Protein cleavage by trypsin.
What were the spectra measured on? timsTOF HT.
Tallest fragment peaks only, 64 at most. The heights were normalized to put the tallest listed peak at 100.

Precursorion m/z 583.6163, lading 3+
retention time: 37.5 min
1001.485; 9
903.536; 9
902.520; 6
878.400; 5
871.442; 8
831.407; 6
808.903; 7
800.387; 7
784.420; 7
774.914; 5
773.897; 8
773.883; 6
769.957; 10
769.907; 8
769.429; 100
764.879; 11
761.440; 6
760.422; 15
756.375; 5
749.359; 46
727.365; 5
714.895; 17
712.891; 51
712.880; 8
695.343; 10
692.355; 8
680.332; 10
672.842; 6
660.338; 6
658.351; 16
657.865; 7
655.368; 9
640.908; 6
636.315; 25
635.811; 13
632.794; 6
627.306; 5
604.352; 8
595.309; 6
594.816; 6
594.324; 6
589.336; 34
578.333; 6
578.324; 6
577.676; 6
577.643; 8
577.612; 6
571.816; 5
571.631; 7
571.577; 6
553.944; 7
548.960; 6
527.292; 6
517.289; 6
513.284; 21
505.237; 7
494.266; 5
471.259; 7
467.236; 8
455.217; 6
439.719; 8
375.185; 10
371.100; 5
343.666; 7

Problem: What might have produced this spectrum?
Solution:
- SDYLHIAAEC(+57.02)GSQVAK | 99%

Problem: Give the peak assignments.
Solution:
| m/z | ion |
|---|---|
| 589.336 | y(6) |
| 749.359 | y(7) |
| 375.185 | y(7) 2+ |
| 878.400 | y(8) |
| 635.811 | y(12) 2+ |
| 692.355 | y(13) 2+ |
| 773.883 | y(14) 2+ |
| 831.407 | y(15) 2+ |
| 800.387 | b(7) |
| 871.442 | b(8) |
| 627.306 | y(12)-NH3 2+ |
| 764.879 | y(14)-H2O 2+ |
| 577.612 | precursor-H2O 3+ |

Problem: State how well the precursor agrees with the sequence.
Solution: Referenced to the computed m/z of 583.6139, the error is +4.1 ppm.